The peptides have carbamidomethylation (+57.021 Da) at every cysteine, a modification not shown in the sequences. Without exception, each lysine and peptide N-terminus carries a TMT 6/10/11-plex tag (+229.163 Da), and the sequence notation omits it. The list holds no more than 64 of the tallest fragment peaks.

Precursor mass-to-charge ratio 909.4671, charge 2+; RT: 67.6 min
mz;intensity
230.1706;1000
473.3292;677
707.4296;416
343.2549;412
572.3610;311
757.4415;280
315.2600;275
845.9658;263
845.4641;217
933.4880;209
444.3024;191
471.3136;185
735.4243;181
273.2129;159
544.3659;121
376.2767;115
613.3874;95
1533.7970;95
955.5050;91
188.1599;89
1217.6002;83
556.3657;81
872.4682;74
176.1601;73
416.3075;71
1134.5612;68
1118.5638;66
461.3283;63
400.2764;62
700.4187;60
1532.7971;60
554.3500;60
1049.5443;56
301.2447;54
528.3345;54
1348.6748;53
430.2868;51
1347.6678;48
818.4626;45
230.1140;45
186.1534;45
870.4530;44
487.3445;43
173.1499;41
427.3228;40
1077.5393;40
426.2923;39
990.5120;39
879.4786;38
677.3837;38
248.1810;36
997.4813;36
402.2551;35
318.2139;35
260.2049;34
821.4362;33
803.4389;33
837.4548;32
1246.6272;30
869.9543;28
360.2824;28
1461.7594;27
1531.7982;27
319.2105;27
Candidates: {"LTQYM[Oxidation]DGSGM[Oxidation]PK": "very high"}
Modified residues: oxidation on M5 and oxidation on M10 | Chemical formula: C72[13C]8H130N16[15N]2O25S2 | Mass error: +5.0 ppm | Cleavages seen: 8 of 11 | Measured neutral mass: 1816.920 Da | Stretches of unproven order: M5-D6, G7-S8, G9-M10
Assignments:
230.17,cleaved tag
473.33,y2+
707.43,a4+
343.25,b1+
572.36,b3+
757.44,y6-CH4SO+
315.26,a1+
933.49,b6-CH4SO+
444.30,b2+
735.42,b4+
544.37,a3+
376.28,y1+
613.39,y4-CH4SO+
556.37,y3-CH4SO+
872.47,y7-CH4SO+
416.31,a2+
1134.56,b9-CH4SO+
700.42,y5-CH4SO+
554.35,b3-H2O+
818.46,b5-CH4SO+
1077.54,b8-CH4SO+
426.29,b2-H2O+
990.51,b7-CH4SO+
677.38,y4+
997.48,b6+
821.44,y6+

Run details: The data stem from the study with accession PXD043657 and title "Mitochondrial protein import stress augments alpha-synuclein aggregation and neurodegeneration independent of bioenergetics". Organism(s): Mus musculus. Mouse model of Parkinson disease expressing A53T alpha-synuclein was compared with the same model carrying a mild mitochondrial protein import clogger (Ant1 mutant). Detergent-insoluble fractions of spinal cord were analysed by TMT proteomics to find co-aggregating mitochondrial proteins. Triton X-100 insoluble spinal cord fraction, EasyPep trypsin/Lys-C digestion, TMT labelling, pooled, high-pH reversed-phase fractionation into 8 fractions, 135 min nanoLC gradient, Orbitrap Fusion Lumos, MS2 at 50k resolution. Experimental condition: material: spinal cord, Triton X-100 insoluble fraction; extract: 0.5% Triton X-100 insoluble fraction. Peptides were produced with trypsin as the protease. Mass spectrometer: Orbitrap Fusion Lumos.